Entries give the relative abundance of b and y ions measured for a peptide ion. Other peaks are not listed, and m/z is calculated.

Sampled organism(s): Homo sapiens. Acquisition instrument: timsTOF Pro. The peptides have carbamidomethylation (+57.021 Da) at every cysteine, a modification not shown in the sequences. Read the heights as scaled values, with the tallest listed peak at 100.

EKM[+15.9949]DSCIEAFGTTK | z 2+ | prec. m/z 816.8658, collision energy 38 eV
248.160 41 y2
258.145 54 b2
349.208 50 y3
405.180 32 b3
406.230 37 y4
520.207 55 b4
553.298 100 y5
607.239 33 b5
624.335 45 y6
753.378 42 y7
767.270 35 b6
866.462 16 y8
880.354 16 b7
1009.396 27 b8
1026.492 55 y9
1080.434 25 b9
1113.525 25 y10
1227.502 9 b10
1228.551 18 y11
1375.587 40 y12

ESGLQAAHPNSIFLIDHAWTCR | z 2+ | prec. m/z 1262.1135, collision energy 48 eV
335.150 76 y2
622.277 48 y4
657.320 81 b7
693.314 16 y5
794.379 100 b8
830.373 94 y6
945.400 48 y7
1005.475 78 b10
1058.484 70 y8
1205.591 44 b12
1318.636 16 y10
1352.659 19 b13
1465.743 98 b14

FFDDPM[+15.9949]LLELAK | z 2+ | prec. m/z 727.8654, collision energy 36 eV
218.150 19 y2
295.144 64 b2
331.234 24 y3
410.171 27 b3
460.277 77 y4
525.198 68 b4
573.361 38 y5
622.251 9 b5
686.445 37 y6
769.286 4 b6
833.480 15 y7
882.370 14 b7
930.533 100 y8
995.454 10 b8
1045.560 34 y9
1124.497 11 b9
1160.587 74 y10
1237.581 5 b10
1307.655 12 y11
1308.618 6 b11

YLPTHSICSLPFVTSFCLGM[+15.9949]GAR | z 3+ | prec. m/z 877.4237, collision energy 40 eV
277.155 29 b2
303.178 19 y3
450.213 39 y4
464.212 64 y8²⁺
486.734 38 b8²⁺
507.234 94 y5
530.250 32 b9²⁺
558.252 36 y10²⁺
586.792 98 b10²⁺
607.786 62 y11²⁺
612.314 48 b5
620.318 69 y6
635.318 60 b11²⁺
681.321 36 y12²⁺
699.346 32 b6
708.853 19 b12²⁺
729.847 41 y13²⁺
780.349 100 y7
786.389 69 y14²⁺
812.430 27 b7
927.418 17 y8
972.461 30 b8
1014.450 31 y9
1059.493 14 b9
1115.497 39 y10
1172.577 48 b10
1177.558 7 y21²⁺
1214.566 21 y11
1361.634 19 y12
1458.687 32 y13

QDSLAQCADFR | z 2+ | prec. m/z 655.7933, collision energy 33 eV
244.093 36 b2
322.187 53 y2
331.125 52 b3
444.209 5 b4
508.251 13 y4
515.246 29 b5
668.282 30 y5
796.341 53 y6
867.378 100 y7
980.462 14 y8
1067.494 43 y9
1182.521 20 y10

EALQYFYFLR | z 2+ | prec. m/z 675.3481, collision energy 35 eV
288.203 52 y2
314.171 21 b3
435.271 52 y3
442.230 8 b4
598.335 62 y4
605.293 16 b5
745.403 83 y5
752.361 19 b6
908.466 100 y6
1036.525 47 y7
1149.609 29 y8

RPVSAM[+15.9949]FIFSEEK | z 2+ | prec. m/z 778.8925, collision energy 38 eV
254.161 20 b2
276.155 41 y2
353.230 14 b3
405.198 43 y3
440.262 15 b4
492.230 100 y4
511.299 20 b5
639.298 48 y5
658.334 35 b6
752.383 8 y6
805.403 36 b7
899.451 24 y7
918.487 37 b8
1065.555 8 b9
1152.587 3 b10
1204.555 12 y10
1281.630 4 b11
1400.677 7 y12
1410.672 7 b12

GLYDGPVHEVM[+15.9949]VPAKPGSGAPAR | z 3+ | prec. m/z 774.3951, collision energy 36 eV
356.690 27 y8²⁺
420.738 16 y9²⁺
449.203 26 b4
471.267 13 y5
504.783 34 y11²⁺
506.225 13 b5
534.261 13 b10²⁺
554.317 10 y12²⁺
558.299 8 y6
607.779 17 b11²⁺
615.321 14 y7
627.835 12 y13²⁺
677.369 19 y14²⁺
702.346 8 b7
705.840 11 b13²⁺
712.374 100 y8
741.890 26 y15²⁺
810.420 13 y16²⁺
839.405 9 b8
840.469 10 y9
853.932 4 b16²⁺
859.954 11 y17²⁺
882.443 8 b17²⁺
908.480 11 y18²⁺
911.506 13 y10
925.959 15 b18²⁺
936.991 12 y19²⁺
968.447 5 b9
989.988 13 b20²⁺
994.505 26 y20²⁺
1008.559 14 y11
1067.516 2 b10
1074.033 10 b22²⁺
1076.036 11 y21²⁺
1107.627 8 y12
1132.578 2 y22²⁺
1214.551 4 b11
1313.620 4 b12
1482.773 12 y15

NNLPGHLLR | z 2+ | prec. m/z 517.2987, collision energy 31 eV
229.093 25 b2
288.203 10 y2
342.177 15 b3
401.287 27 y3
538.346 16 y4
595.367 19 y5
633.310 6 b6
692.420 100 y6
746.394 10 b7
805.504 16 y7
919.547 7 y8